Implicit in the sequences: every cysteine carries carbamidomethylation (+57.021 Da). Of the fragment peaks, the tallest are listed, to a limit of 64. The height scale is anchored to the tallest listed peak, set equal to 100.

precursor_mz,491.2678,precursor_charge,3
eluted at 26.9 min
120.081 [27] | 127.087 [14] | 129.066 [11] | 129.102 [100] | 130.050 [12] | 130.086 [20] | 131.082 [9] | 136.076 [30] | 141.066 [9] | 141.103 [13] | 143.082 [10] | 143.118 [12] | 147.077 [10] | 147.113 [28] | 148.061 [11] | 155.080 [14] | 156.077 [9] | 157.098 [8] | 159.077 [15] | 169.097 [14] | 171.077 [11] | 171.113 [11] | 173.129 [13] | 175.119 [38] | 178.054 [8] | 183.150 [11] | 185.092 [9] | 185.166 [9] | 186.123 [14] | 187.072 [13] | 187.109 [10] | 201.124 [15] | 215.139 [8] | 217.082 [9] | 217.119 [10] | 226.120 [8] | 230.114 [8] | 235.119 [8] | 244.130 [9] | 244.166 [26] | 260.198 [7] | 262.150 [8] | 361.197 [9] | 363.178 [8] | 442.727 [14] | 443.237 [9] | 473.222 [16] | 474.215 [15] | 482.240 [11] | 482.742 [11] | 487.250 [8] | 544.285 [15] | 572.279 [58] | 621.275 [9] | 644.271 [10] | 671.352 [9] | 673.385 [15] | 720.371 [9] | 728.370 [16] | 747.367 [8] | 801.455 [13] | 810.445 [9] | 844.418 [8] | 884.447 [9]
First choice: RATGGEVGASSALAPK - probable, 90%
Mods: none; Elemental formula: C61H106N20O22; Mass error: +1.7 ppm; Bonds covered: 7 of 15; Neutral mass: 1470.782 Da
Peak annotations: y1 +K 147.113, y2 +P 244.166, y7 673.385, y9 +GA 801.455, b5 443.237, b6 +E 572.279, b7 +V 671.352, b8 +G 728.370, y1-H2O 129.102, y1-NH3 130.086, a6 544.285, internal ATG 230.114

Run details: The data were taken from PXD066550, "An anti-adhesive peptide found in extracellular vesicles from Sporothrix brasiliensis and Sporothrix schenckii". Sample species: Sporothrix sp. Protein digestion was performed with trypsin. Data were collected with HCD fragmentation on Orbitrap Exploris 480.